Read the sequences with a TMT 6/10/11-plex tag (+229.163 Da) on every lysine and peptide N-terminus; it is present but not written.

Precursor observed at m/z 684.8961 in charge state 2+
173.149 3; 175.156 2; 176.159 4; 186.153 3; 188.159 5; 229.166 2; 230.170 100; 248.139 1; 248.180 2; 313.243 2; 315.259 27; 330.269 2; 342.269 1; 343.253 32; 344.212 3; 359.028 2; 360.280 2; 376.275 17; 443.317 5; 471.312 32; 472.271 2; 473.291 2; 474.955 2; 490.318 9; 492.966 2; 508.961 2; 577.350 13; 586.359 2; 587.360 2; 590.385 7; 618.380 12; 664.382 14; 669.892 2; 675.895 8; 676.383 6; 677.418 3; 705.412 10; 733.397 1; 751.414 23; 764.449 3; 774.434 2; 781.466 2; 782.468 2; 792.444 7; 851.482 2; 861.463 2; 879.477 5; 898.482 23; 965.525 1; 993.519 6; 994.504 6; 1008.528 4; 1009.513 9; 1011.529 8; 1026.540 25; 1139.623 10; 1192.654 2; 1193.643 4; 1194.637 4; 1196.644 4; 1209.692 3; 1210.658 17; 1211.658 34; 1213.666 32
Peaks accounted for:
y1+	376.28
y2+	490.32
y3+	577.35
y4+	664.38
y5+	751.41
y6+	898.48
y7+	1026.54
b1+	343.25
b2+	471.31
b3+	618.38
b4+	705.41
b5+	792.44
b6+	879.48
b7+	993.52
y2-NH3+	473.29
y5-H2O+	733.40
y7-H2O+	1008.53
y7-NH3+	1009.51
b5-H2O+	774.43
b6-H2O+	861.46
a1+	315.26
a2+	443.32
a3+	590.39
a4+	677.42
a5+	764.45
a6+	851.48
a7+	965.53
parent-H2O++	675.90
parent-NH3++	676.38
tag ion	230.17
Proposed peptides:
- IQFSSSNK, firm
PTMs: only the fixed ones | Explained intensity: 70% | Bonds covered: 7 of 7 | Observed mass: 1367.778 Da

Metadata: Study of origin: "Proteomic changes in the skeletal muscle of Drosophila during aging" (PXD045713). The sample analysed here came from Drosophila melanogaster. Conditions of this sample: run type: fraction series; strain: w1118; material: thorax (skeletal muscle), male; mixed conditions: age 1 week and 8 weeks; fraction: 5. Cleavage enzyme: trypsin. Instrument: Orbitrap Fusion; fragmentation: HCD.